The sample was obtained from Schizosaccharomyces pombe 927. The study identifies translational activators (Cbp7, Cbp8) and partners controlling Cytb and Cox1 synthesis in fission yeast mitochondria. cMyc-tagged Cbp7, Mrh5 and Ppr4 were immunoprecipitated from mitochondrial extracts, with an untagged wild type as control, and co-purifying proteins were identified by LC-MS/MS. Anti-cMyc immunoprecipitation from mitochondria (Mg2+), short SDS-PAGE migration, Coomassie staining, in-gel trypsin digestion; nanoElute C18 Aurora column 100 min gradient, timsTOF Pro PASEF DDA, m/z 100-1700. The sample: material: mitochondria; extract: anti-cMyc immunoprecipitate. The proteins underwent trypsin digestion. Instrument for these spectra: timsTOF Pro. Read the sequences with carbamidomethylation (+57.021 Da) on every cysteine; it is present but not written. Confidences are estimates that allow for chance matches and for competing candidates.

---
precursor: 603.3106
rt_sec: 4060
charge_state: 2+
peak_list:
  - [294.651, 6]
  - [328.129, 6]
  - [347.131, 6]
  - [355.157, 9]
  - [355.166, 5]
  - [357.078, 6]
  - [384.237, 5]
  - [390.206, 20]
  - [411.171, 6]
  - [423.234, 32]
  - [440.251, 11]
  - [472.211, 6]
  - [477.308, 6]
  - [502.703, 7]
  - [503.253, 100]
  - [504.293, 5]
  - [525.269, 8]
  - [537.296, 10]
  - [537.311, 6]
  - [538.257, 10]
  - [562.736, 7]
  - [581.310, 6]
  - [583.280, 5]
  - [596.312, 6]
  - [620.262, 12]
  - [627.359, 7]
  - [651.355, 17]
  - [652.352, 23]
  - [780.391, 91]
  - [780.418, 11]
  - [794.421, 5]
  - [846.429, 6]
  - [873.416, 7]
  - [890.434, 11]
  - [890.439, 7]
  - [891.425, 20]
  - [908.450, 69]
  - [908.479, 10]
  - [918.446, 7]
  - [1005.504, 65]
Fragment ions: 423.234 (y3), 503.253 (y8^2), 538.257 (y4), 651.355 (y5), 780.391 (y6), 890.439 (y7-H2O), 891.425 (y7-NH3), 908.450 (y7), 1005.504 (y8)
Hits:
  SLPQELDFTR (confidence 99%)
Elemental formula: C53H84N14O18
Bond coverage: 6 of 9
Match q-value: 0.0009
Observed mass: 1204.607 Da
Order not shown by the fragments: S1-L2, F8-R10